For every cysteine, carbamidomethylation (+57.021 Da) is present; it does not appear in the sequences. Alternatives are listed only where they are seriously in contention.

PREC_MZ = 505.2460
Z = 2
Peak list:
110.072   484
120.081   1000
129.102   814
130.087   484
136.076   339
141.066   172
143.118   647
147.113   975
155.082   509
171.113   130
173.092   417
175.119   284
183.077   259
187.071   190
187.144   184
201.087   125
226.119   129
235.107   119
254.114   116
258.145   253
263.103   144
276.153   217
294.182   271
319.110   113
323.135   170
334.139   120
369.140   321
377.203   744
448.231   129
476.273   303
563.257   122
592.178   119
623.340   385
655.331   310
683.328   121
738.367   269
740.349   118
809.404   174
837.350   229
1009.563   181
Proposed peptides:
1. EAADFVTEK [99%]
Observed mass: 1008.477 Da; Order not shown by the fragments: E1-A2
Identified fragments:
ion	m/z
y1	147.113
y2	276.153
y3	377.203
y4	476.273
y5	623.340
y6	738.367
y7	809.404
b2	201.087
y1-H2O	129.102
y1-NH3	130.087
y2-H2O	258.145
b2-H2O	183.077
b3-H2O	254.114
b4-H2O	369.140
a2	173.092
internal AD	187.071
internal DF-CO	235.107
internal DF	263.103
internal ADF	334.139
imm F	120.081

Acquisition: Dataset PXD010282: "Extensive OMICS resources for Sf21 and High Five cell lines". Species in the dataset: Spodoptera frugiperda and Trichoplusia ni. Sample details: strain: Sf21; material: cells; extract: tryptic peptides, high pH reversed-phase prefractionated; method: MaxQuant Andromeda peak list, HCD FTMS. Digestion protease: trypsin. Fragment peaks have been charge-reduced to 1+ wherever their charge could be determined.